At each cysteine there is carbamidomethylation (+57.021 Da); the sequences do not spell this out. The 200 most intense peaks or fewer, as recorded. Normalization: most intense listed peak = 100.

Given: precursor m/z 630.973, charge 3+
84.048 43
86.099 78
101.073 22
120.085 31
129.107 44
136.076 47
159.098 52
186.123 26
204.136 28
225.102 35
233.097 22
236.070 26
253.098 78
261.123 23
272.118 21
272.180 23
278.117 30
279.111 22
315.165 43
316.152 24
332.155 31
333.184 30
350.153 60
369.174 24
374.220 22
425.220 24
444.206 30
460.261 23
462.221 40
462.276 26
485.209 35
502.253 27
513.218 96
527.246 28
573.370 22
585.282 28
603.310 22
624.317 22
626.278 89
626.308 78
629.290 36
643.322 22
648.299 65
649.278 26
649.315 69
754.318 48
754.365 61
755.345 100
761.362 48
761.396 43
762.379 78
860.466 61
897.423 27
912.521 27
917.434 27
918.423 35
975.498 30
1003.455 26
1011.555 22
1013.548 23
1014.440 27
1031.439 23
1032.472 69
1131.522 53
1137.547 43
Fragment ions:
- y(2), 204.136
- y(3), 333.184
- y(4), 462.221
- y(5), 648.299
- y(6), 761.396
- y(7), 860.466
- b(2), 253.098
- b(3), 350.153
- b(4), 513.218
- b(5), 626.308
- b(6), 754.365
- b(7), 917.434
- y(3)-NH3, 316.152
- y(10)-H2O^2, 624.317
- b(6)-NH3^2, 369.174
- b(8)-NH3, 1014.440
- a(2), 225.102
- imm(L/I), 86.099
- imm(Q), 101.073
- imm(Y), 136.076
Best candidate: DHPYIQYNVLWEEGK
Estimated probability: 0.99
Modified residues: none
Monoisotopic mass: 1889.8948 Da
Explained intensity: 37%
Bonds covered: 12 of 14
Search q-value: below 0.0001
Protein match: Symplekin (SYMPK, Q92797)

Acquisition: Sampled organism(s): Homo sapiens. Recorded for this sample: material: induced pluripotent stem cells; strain: 32R1-P32. The proteins had been digested by trypsin. MS/MS acquired on TripleTOF 5600.